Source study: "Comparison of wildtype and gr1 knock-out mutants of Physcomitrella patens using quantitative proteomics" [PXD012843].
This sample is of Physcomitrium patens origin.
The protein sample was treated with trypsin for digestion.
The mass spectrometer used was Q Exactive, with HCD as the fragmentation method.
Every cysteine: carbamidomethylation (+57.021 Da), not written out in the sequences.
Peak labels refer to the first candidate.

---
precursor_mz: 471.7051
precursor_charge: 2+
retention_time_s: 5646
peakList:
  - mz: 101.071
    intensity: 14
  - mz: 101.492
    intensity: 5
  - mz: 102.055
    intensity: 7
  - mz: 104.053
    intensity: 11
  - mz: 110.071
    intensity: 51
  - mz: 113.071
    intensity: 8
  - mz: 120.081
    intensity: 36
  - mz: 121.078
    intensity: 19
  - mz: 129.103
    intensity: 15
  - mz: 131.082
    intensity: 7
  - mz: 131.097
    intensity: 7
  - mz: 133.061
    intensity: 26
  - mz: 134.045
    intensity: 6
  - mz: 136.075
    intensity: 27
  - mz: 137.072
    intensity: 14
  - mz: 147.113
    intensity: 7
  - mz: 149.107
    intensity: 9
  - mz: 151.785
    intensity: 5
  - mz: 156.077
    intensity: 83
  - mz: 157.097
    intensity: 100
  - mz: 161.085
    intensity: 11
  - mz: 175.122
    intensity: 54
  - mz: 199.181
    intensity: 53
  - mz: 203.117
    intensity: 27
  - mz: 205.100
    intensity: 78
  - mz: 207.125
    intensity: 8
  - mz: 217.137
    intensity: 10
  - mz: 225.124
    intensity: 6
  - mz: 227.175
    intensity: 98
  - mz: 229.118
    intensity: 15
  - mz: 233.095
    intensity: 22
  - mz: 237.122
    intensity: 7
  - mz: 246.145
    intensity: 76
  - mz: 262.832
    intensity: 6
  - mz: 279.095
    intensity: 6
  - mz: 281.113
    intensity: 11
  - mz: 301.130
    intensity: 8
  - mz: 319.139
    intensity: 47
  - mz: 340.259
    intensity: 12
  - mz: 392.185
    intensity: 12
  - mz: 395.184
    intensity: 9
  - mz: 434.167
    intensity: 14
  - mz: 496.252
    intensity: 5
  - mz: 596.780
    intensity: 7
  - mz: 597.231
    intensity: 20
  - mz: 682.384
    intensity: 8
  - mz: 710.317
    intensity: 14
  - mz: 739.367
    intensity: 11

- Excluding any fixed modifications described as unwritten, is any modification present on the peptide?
  No, none.

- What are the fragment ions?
  * 104.053 = imm. M
* 110.071 = imm. H
* 136.075 = imm. Y
* 156.077 = y1
* 205.100 = a2
* 233.095 = b2
* 301.130 = y2-H2O
* 319.139 = y2
* 434.167 = y3
* 597.231 = y4
* 710.317 = y5

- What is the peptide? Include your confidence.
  {"TMLYDYH": "99%"}

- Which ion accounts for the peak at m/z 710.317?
  m/z 710.317 is assigned as y5, that is, the last 5 residues (LYDYH), charge 1+.

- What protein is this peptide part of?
  Aminomethyltransferase (LOC112281392, A0A2K1KNH7), residues 45 to 51 (not unique: other genes encoding it, 1).